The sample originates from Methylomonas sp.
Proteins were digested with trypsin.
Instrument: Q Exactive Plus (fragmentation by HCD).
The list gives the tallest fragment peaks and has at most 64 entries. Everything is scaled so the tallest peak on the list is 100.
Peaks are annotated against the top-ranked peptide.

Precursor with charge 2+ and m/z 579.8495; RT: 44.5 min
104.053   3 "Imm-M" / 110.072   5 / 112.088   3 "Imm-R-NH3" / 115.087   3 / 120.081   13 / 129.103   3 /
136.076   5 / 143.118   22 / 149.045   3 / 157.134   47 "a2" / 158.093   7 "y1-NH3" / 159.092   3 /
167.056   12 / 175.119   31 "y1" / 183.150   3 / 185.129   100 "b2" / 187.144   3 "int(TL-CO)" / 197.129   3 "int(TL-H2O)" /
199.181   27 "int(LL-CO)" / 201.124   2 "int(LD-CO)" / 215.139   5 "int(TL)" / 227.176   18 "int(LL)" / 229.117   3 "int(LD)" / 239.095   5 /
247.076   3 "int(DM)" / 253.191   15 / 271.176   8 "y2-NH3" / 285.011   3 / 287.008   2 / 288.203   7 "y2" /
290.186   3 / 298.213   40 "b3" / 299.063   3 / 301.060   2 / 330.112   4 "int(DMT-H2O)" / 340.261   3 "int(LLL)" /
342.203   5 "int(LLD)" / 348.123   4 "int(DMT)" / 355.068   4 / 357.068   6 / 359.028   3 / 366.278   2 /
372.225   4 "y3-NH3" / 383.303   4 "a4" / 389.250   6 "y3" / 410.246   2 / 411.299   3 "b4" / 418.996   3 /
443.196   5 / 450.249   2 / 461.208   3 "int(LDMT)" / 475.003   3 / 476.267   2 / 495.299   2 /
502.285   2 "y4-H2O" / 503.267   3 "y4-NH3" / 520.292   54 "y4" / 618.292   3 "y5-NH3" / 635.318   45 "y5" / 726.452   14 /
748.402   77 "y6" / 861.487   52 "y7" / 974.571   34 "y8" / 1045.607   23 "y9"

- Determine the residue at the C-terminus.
  R, that is, arginine.

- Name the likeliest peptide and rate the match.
  IALLLDMTLR
Confidence: 0.99

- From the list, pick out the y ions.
  y1, y2, y3, y4, y5, y6, y7, y8 and y9.

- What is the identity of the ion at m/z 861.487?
  That's y7 at m/z 861.487, in other words the last 7 residues (LLDMTLR), charge 1+.

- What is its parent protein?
  DNA-directed RNA polymerase subunit beta' (rpoC, A0ABY2CR41, Methylomonas methanica), residues 120 to 129 (not unique: other genes encoding it, 1).